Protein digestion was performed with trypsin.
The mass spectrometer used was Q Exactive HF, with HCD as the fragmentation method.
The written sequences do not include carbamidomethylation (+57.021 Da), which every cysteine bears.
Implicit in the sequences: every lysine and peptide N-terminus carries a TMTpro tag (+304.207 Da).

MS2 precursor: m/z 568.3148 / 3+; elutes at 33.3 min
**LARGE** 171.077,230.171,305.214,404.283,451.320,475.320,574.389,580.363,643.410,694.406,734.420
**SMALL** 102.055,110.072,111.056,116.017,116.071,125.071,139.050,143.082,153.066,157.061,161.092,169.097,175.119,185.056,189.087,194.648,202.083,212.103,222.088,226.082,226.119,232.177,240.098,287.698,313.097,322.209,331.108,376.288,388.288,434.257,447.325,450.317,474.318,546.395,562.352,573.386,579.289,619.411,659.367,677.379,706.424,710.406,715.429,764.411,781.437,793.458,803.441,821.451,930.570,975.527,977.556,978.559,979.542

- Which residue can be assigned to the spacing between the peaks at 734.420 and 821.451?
  Taking the difference yields 87.031, in agreement with serine (S), residue mass 87.032.

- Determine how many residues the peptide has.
  10 residues in total.

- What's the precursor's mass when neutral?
  1701.923 Da, obtained as 3 × (m/z − 1.00728).

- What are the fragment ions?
  451.320  y1 +K
580.363  y2 +E
694.406  y3 +N
781.437  y4 +S
404.283  b1 +V
475.320  b2 +A
574.389  b3 +V
734.420  b4 +C
821.451  b5 +S
562.352  y2-H2O
677.379  y3-NH3
764.411  y4-NH3
803.441  b5-H2O
376.288  a1
447.325  a2
546.395  a3
706.424  a4
793.458  a5
161.092  int. ST-CO
171.077  int. ST-H2O
189.087  int. ST
202.083  int. SN
102.055  Imm-E
305.214  intact tag

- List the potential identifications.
  VAVCSTSNEK (confidence 99%)

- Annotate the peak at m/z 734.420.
  The signal at m/z 734.420 is annotated b4: the first 4 residues (VAVC), charge 1+.